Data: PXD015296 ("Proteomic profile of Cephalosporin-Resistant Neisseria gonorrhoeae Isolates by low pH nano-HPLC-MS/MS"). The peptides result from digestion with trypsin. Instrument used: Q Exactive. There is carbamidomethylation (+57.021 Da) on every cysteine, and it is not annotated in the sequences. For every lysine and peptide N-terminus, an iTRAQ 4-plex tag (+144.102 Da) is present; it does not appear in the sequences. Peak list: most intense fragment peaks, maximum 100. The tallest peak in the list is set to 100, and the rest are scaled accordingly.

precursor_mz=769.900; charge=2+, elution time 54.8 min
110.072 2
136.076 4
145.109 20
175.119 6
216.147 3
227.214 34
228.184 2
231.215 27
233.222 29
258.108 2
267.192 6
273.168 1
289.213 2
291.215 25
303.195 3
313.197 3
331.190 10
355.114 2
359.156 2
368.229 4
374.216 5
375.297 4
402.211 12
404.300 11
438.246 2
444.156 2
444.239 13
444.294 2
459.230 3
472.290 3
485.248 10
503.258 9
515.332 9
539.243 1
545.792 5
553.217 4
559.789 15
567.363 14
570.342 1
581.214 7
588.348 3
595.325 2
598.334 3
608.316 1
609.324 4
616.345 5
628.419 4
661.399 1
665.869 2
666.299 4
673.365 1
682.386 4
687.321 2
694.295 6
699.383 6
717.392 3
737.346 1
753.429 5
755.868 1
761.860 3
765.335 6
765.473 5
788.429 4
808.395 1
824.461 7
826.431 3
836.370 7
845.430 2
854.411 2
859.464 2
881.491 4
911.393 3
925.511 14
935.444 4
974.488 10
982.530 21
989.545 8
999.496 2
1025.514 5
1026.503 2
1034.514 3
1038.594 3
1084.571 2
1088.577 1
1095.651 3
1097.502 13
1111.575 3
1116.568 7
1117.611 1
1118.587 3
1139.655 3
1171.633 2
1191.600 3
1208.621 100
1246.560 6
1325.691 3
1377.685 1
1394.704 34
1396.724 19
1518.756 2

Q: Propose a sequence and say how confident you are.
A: WPEGCHIAAVVR (confidence 90%)

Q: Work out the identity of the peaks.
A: 1208.621 is y_11; 982.530 is y_9; 145.109 is intact tag; 925.511 is y_8; 331.190 is b_1; 515.332 is y_5; 581.214 is internal PEGCH; 175.119 is y_1; 765.473 is y_7; 628.419 is y_6; 1191.600 is y_11-NH3; 1111.575 is y_10; 911.393 is b_6; 303.195 is a_1; 110.072 is imm(H); 444.156 is internal PEGC; 444.294 is y_4

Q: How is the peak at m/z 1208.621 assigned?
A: The identity of the m/z 1208.621 peak is y_11: the last 11 residues (PEGCHIAAVVR), charge 1+.